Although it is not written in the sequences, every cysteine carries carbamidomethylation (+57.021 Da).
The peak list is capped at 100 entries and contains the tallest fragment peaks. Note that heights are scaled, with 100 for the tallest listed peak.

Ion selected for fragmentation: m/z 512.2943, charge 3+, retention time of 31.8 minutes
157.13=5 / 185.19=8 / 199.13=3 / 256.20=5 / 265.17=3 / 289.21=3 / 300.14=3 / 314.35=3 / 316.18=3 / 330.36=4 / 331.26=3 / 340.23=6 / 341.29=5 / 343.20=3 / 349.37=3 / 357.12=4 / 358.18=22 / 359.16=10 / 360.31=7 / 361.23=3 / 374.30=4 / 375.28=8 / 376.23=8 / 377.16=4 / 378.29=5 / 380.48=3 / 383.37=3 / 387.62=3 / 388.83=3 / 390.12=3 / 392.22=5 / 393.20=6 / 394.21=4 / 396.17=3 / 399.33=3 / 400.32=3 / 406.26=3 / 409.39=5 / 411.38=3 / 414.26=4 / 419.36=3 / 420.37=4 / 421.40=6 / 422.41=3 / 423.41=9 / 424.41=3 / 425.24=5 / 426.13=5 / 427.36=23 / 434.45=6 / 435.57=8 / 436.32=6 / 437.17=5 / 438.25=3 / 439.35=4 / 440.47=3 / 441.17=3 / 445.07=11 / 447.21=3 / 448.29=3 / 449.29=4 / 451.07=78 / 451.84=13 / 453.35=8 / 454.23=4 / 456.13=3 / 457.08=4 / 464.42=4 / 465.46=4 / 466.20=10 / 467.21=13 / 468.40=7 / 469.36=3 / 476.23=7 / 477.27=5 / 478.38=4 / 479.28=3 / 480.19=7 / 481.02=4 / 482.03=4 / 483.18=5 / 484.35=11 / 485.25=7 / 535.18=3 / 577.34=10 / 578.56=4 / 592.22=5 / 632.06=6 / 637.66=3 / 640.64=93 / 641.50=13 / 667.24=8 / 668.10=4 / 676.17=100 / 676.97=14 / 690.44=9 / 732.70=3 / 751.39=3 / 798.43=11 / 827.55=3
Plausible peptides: {"AIAPNKLHLSDTVR": "very strong"}
Modifications: none
Elemental formula: C67H115N21O20
Theoretical neutral mass: 1533.8627 Da
Mass error: -1.1 ppm
Bond coverage: 6 of 13
Protein match: Gim5A protein (TCDM_00118, V5BTC6)
Protein positions: 218-231
Taxon: Trypanosoma cruzi
Measured neutral mass: 1533.861 Da
Residues whose order the peaks leave open: A1-I2, P4-N5, K6-H8, S10-D11, T12-R14
What each peak is:
  375.28 y3
  577.34 y5
  690.44 y6
  640.64 y11++
  427.36 y11+++
  676.17 y12++
  451.07 y12+++
  185.19 b2
  467.21 b5
  423.41 b8++
  358.18 y3-NH3

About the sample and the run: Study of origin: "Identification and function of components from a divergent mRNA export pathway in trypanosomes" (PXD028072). In terms of species, the sample is from Trypanosoma cruzi Dm28c. Experimental condition: strain: Dm28c; genotype: wild type. Proteins were subjected to digestion with trypsin. Measurements were performed with LTQ Orbitrap XL ETD as the instrument. MS2 resolution: low (0.5 m/z tolerance).